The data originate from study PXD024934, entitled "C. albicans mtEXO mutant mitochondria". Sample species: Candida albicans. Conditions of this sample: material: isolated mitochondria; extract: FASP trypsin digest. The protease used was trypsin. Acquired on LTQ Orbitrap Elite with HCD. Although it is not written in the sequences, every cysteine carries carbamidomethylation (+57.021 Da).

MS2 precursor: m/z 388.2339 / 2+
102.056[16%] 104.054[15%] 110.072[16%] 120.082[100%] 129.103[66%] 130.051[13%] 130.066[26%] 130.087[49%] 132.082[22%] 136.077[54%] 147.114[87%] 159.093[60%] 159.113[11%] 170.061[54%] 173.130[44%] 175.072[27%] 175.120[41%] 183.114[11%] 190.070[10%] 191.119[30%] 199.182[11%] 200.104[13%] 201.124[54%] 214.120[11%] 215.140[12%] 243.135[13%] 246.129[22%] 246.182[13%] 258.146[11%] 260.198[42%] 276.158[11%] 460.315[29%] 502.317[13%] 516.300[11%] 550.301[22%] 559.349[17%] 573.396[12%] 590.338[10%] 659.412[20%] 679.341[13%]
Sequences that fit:
1. DSISLIK: very likely
Elemental formula: C34H62N8O12 | Calculated mass: 774.4487 Da | Precursor error: +5.8 ppm | Intensity explained: 28% | Bond coverage: 4 of 6 | Source protein: Uncharacterized protein (CAALFM_C502590CA, A0A1D8PNG7) | Position in protein: 910-916 | Neutral mass: 774.453 Da | Order taken from the database: D1-S2, S4-L5
Fragment ions:
102.056[16%](unassigned) 104.054[15%](unassigned) 110.072[16%](unassigned) 120.082[100%](unassigned) 129.103[66%](y1-H2O) 130.051[13%](unassigned) 130.066[26%](unassigned) 130.087[49%](y1-NH3) 132.082[22%](unassigned) 136.077[54%](unassigned) 147.114[87%](y1) 159.093[60%](unassigned) 159.113[11%](unassigned) 170.061[54%](unassigned) 173.130[44%](unassigned) 175.072[27%](a2) 175.120[41%](unassigned) 183.114[11%](unassigned) 190.070[10%](unassigned) 191.119[30%](unassigned) 199.182[11%](unassigned) 200.104[13%](unassigned) 201.124[54%](unassigned) 214.120[11%](unassigned) 215.140[12%](unassigned) 243.135[13%](unassigned) 246.129[22%](unassigned) 246.182[13%](unassigned) 258.146[11%](unassigned) 260.198[42%](y2) 276.158[11%](unassigned) 460.315[29%](y4) 502.317[13%](unassigned) 516.300[11%](unassigned) 550.301[22%](unassigned) 559.349[17%](unassigned) 573.396[12%](y5) 590.338[10%](unassigned) 659.412[20%](unassigned) 679.341[13%](unassigned)